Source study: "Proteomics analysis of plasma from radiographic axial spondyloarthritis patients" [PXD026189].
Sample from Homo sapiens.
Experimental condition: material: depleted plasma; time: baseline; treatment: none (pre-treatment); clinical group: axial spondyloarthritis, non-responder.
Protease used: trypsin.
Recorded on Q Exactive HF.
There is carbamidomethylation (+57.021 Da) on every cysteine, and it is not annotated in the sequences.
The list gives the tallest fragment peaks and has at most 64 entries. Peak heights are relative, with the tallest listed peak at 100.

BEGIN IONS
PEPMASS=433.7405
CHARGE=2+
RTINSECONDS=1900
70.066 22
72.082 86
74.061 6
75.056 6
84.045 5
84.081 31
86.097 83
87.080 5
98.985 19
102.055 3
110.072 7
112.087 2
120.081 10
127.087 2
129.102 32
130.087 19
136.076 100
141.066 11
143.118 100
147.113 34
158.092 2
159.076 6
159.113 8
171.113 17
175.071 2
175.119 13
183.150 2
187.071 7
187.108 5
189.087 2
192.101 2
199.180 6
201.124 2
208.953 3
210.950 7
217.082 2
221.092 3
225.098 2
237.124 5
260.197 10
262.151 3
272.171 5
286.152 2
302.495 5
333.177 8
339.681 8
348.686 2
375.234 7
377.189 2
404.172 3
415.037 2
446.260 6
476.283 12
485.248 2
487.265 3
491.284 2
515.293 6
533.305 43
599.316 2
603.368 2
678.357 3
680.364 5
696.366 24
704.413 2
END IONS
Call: GIYGTISR
Reliability: high, 99%
Mods: none
Formula: C38H63N11O12
Monoisotopic mass: 865.4658 Da
Mass error: +0.8 ppm
Cleavages seen: 6 of 7
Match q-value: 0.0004
Taxon: Homo sapiens
Measured neutral mass: 865.466 Da
Assignments:
175.119: y1
262.151: y2
375.234: y3
476.283: y4
533.305: y5
696.366: y6
348.686: y6^2
171.113: b2
158.092: y1-17
515.293: y5-18
678.357: y6-18
339.681: y6-18^2
143.118: a2
141.066: int(GT-18)
159.076: int(GT)
201.124: int(IS)
221.092: int(YG)
74.061: T immonium
86.097: L/I immonium
112.087: R-17 immonium
136.076: Y immonium